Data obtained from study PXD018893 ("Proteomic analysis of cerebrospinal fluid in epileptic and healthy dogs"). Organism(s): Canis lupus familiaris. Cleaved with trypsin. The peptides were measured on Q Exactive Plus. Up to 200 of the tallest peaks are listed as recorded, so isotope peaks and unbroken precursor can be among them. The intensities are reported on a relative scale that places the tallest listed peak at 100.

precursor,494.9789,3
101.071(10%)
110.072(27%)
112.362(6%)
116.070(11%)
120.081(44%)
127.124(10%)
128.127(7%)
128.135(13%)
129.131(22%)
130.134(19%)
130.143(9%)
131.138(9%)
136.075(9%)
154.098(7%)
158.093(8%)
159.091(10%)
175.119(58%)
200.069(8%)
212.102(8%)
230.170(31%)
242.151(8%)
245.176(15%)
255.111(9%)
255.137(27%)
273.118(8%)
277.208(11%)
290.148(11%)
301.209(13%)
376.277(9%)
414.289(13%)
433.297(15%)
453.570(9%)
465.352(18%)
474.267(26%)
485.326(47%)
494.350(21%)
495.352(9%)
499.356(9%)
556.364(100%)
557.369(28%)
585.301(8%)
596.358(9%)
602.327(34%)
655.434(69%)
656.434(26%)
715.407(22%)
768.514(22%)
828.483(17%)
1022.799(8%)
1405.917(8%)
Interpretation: [TMT6plex]-ALAAVLLQALDR 0.99
Elemental formula: C64[13C]4H120N17[15N]O18; Precursor mass error: +1.1 ppm; Matched intensity: 68%; Precursor neutral mass: 1481.915 Da; Order not shown by the fragments: A9-L10
Fragment matches: 556.364 b4+, 655.434 b5+, 175.119 y1+, 485.326 b3+, 602.327 y5+, 230.170 intact tag, 557.369 b4+ 13C, 656.434 b5+ 13C, 474.267 y4+, 715.407 y6+, 768.514 b6+, 129.131 tag reporter, 130.134 tag reporter, 828.483 y7+, 414.289 b2+, 301.209 b1+, 128.135 tag reporter, 290.148 y2+, 127.124 tag reporter, 101.071 imm(Q), 130.143 tag reporter, 131.138 tag reporter, 242.151 int LQ, 273.118 y2-NH3+, 158.093 y1-NH3+, 585.301 y5-NH3+, 128.127 tag reporter